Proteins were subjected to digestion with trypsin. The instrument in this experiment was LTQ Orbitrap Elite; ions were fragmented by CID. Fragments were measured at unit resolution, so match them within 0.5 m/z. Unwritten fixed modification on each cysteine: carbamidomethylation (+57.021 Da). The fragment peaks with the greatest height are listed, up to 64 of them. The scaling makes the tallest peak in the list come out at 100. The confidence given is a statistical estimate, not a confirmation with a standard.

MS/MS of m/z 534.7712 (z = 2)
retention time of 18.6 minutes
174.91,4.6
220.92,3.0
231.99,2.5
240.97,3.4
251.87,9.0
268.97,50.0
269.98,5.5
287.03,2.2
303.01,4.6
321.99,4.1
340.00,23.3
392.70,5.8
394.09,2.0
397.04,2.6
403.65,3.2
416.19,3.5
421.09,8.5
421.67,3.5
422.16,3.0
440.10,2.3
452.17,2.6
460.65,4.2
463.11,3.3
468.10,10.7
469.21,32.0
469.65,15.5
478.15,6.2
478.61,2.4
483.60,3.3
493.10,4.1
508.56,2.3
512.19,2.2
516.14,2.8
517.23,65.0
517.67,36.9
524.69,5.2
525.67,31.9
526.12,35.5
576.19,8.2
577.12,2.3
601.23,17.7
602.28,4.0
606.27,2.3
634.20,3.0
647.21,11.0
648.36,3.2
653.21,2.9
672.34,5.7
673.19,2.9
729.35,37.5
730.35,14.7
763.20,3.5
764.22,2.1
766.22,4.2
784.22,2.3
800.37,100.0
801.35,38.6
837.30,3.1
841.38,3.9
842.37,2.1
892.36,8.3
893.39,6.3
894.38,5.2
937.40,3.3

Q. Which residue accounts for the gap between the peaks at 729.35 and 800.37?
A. The spacing comes out at 71.02. That corresponds to alanine (A), residue mass 71.04.

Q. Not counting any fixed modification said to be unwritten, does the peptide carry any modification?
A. No modification to report.

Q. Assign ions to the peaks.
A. y2 231.99, y4 416.19, y6 601.23, y7 672.34, y8 729.35, y9 800.37, y10 937.40, y10 2+ 469.21, b2 268.97, b3 340.00, b4 397.04, b5 468.10, b7 653.21, b8 766.22, b9 837.30, b10 894.38, b3-H2O 321.99, a2 240.97, a5 440.10, p-H2O 2+ 526.12, y6 M+1 602.28, y7 M+1 673.19, y8 M+1 730.35, y9 M+1 801.35

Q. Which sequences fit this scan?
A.
1) MHAGAGQIAGR, 99%

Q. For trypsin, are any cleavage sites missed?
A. No missed sites.

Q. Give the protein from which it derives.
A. Apolipoprotein A1/A4/E domain-containing protein (A4A59_27465, A0A154IEI9, Rhizobium leguminosarum), residues 1349 to 1359 (other genes whose proteins hold it: 17).

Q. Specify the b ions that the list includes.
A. b2, b3, b4, b5, b7, b8, b9 and b10.